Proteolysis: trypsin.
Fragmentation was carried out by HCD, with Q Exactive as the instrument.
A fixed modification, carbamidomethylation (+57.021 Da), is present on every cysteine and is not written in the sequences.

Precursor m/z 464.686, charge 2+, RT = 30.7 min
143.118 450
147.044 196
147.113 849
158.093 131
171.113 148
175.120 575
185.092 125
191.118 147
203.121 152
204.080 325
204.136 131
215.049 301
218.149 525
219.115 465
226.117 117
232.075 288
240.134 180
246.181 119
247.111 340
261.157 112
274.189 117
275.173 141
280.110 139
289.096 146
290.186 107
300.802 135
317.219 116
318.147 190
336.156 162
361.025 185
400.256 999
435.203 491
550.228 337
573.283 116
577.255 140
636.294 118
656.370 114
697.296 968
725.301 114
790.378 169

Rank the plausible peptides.
ACFDCGAK
Confidence: 99%

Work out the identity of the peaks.
- y1, 147.113
- a2, 204.080
- y2, 218.149
- b2, 232.075
- y3, 275.173
- internal-CGA, 289.096
- y4, 435.203
- y5, 550.228
- y6, 697.296